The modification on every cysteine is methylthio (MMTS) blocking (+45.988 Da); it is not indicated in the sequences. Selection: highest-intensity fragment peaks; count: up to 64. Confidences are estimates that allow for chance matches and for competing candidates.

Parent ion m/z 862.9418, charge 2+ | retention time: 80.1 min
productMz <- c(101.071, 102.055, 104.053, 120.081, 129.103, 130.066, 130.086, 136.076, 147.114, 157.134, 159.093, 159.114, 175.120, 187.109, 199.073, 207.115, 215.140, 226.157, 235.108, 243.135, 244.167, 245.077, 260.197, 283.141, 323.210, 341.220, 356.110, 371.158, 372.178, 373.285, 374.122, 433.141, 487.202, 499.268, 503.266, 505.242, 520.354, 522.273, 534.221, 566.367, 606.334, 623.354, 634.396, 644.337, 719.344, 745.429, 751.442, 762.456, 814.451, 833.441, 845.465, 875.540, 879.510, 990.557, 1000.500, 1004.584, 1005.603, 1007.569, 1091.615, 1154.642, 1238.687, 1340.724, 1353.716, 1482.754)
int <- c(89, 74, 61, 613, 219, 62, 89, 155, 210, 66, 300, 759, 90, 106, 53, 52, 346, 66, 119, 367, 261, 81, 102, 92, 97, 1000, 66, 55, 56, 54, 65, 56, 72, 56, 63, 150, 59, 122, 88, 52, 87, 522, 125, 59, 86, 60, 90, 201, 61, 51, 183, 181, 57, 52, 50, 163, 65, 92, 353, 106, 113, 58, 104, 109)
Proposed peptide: LEEDFSEIQNFIIK [confident]
Mods: none
Chemical formula: C79H121N17O26
Mass error: +1.3 ppm
Matched intensity: 41%
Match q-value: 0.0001
Precursor neutral mass: 1723.869 Da
Residues whose order the peaks leave open: L1-E2
Assignments: 101.07 = Imm-Q | 102.06 = Imm-E | 120.08 = Imm-F | 129.10 = y1-H2O | 130.09 = y1-NH3 | 147.11 = y1 | 215.14 = a2 | 243.14 = b2 | 260.20 = y2 | 356.11 = int(EED-H2O) | 372.18 = b3 | 373.29 = y3 | 374.12 = int(EED) | 487.20 = b4 | 503.27 = int(IQNF) | 520.35 = y4 | 634.40 = y5 | 745.43 = y6-NH3 | 762.46 = y6 | 875.54 = y7 | 1004.58 = y8 | 1091.62 = y9 | 1238.69 = y10 | 1353.72 = y11 | 1482.75 = y12

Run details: Taxon: Saccharomyces cerevisiae. Enzyme used for proteolysis: trypsin.